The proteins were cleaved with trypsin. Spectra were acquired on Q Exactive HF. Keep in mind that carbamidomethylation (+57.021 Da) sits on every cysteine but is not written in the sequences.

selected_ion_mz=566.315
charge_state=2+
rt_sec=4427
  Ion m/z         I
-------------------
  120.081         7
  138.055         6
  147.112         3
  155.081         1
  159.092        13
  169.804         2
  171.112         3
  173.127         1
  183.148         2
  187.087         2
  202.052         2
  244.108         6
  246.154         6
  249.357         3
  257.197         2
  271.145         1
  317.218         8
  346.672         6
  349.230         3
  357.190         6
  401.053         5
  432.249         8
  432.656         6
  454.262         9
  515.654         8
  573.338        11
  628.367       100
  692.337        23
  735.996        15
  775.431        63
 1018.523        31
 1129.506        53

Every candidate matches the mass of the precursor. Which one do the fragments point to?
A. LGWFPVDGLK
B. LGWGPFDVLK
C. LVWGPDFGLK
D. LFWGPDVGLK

(A)
Per candidate, the matched b and y ions number 8 for A, 5 for B, 3 for C and 4 for D.

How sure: firm, 99%
Interpreted peaks: 120.081 imm F, 147.112 y1, 159.092 imm W, 171.112 b2, 244.108 int GW, 317.218 y3, 357.190 b3, 432.249 y4, 628.367 y6, 775.431 y7, 1018.523 y9